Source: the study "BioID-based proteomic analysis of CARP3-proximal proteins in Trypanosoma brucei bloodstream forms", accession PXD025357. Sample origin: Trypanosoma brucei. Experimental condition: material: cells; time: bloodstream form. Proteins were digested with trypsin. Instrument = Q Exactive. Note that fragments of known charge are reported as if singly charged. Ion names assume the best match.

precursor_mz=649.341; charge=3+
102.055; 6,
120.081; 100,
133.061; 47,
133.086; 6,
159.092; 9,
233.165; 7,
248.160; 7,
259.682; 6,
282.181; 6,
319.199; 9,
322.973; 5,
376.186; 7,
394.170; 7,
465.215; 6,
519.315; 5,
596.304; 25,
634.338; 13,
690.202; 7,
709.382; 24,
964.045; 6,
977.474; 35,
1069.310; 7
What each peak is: y2 (248.160), y3 (319.199), y5 (519.315), y6 (634.338), y9 (977.474), b6 (596.304), b7 (709.382), b4-H2O (394.170), b5-H2O (465.215), a1 (102.055), internal PAI (282.181), internal FID (376.186), F immonium (120.081)
Hits: {"ENAPAIIFIDEVDSIATK": "90%"}
Modified residues: none
Matched intensity: 72%
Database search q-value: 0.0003
Taxon: Trypanosoma brucei
Neutral mass: 1945.001 Da
Order taken from the database: E1-I6, F8-I9, D10-V12, S14-I15, T17-K18